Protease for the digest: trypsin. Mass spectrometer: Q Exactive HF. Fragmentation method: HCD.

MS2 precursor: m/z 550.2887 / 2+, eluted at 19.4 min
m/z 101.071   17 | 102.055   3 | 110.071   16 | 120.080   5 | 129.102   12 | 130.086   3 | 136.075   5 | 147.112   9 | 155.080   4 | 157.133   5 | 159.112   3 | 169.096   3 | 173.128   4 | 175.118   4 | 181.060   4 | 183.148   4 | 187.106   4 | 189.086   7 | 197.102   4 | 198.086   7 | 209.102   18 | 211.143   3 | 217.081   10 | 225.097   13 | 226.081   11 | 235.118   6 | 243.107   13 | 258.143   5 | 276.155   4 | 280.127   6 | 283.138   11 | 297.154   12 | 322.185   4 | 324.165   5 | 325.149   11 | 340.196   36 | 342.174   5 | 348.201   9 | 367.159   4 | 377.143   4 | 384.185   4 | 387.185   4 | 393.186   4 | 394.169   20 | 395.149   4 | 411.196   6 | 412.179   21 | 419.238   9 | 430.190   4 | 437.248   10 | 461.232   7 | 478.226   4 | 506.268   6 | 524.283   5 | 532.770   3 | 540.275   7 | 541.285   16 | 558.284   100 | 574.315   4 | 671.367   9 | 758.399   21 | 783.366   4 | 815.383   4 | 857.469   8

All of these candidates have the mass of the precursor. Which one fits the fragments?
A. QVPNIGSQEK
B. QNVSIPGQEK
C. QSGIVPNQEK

B.

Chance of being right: 99%
Fragment matches: y1 = 147.112, y2 = 276.155, y4 = 461.232, y5 = 558.284, y6 = 671.367, y7 = 758.399, y8 = 857.469, b2 = 243.107, b3 = 342.174, y1-H2O = 129.102, y1-NH3 = 130.086, y2-H2O = 258.143, y3-NH3 = 387.185, y5-H2O = 540.275, b2-H2O = 225.097, b2-NH3 = 226.081, b3-H2O = 324.165, b3-NH3 = 325.149, b4-H2O = 411.196, b4-NH3 = 412.179, b5-H2O = 524.283, a1 = 101.071, prec-H2O²⁺ = 541.285, int(PG) = 155.080, int(VS-CO) = 159.112, int(VS-H2O) = 169.096, int(IP-CO) = 183.148, int(VS) = 187.106, int(IP) = 211.143, int(PGQ) = 283.138, imm E = 102.055